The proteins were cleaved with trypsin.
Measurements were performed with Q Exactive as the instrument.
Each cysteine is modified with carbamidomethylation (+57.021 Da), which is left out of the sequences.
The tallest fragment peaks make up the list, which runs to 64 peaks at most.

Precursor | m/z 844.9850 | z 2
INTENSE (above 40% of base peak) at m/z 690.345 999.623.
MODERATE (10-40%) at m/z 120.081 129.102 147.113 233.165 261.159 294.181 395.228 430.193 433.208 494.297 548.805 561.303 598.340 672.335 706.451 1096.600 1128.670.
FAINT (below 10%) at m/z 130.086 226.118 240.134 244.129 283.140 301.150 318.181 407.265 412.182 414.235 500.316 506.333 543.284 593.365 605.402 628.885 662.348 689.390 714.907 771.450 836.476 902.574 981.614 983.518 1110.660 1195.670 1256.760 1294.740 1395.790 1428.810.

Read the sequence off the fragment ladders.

The uncharged mass of the precursor at m/z 844.9850 (2+) is 1687.955 Da.

The y ions, taken from the C-terminus, build up from water plus a proton (19.018):
y1 147.113: +128.095 = K
y2 294.181: +147.068 = F
y3 395.228: +101.047 = T
y4 494.297: +99.069 = V
y5 593.365: +99.068 = V
y6 706.451: +113.086 = L/I
y8 902.574: +196.123 = possibly P + V (order not shown)
y9 999.623: +97.049 = P
y10 1128.670: +129.047 = E
y11 1256.760: +128.090 = K
y13 1428.810: +172.050 = possibly D + G (order not shown)
Remaining mass between the last y ion and MH+: 260.15 = possibly F + L/I (order not shown)

b series from the N-terminal end, starting value H+ (1.007):
b2 261.159: +260.152 = possibly F + L/I (order not shown)
b3 318.181: +57.022 = G
b4 433.208: +115.027 = D
b5 561.303: +128.095 = K
b6 690.345: +129.042 = E
b(n) 983.518: +293.173 = possibly H + R (order not shown)
b(n) 1096.600: +113.082 = L/I
b(n) 1195.670: +99.070 = V
b(n) 1294.740: +99.070 = V
b(n) 1395.790: +101.050 = T
Interval from the last b ion to the full peptide (MH+ less H2O): 275.16 = possibly F + K (order not shown)

Together the steps give (260.152 Da)GDKEP(196.123 Da)LVVTFK, with each open stretch written as its mass. L is written for L/I.

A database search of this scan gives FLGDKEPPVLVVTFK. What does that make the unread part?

260.152 Da is FL, whose residues add up to 260.152.
196.123 Da is PV, whose residues add up to 196.121.
The peptide's calculated mass is 1687.955 Da.

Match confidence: 99%
Identified fragments: 147.11 (y1) | 294.18 (y2) | 395.23 (y3) | 494.30 (y4) | 593.37 (y5) | 706.45 (y6) | 902.57 (y8) | 999.62 (y9) | 500.32 (y9 2+) | 1128.67 (y10) | 1256.76 (y11) | 628.89 (y11 2+) | 1428.81 (y13) | 714.91 (y13 2+) | 771.45 (y14 2+) | 261.16 (b2) | 318.18 (b3) | 433.21 (b4) | 561.30 (b5) | 690.35 (b6) | 983.52 (b9) | 1096.60 (b10) | 548.81 (b10 2+) | 1195.67 (b11) | 598.34 (b11 2+) | 1294.74 (b12) | 1395.79 (b13) | 129.10 (y1-H2O) | 130.09 (y1-NH3) | 981.61 (y9-H2O) | 1110.66 (y10-H2O) | 672.34 (b6-H2O) | 689.39 (b13-H2O 2+) | 233.17 (a2) | 662.35 (a6) | 836.48 (parent-NH3 2+) | 244.13 (internal DK) | 301.15 (internal GDK) | 407.27 (internal PPVL) | 414.24 (internal LGDK) | 430.19 (internal GDKE) | 506.33 (internal PPVLV) | 605.40 (internal PPVLVV) | 120.08 (immonium F)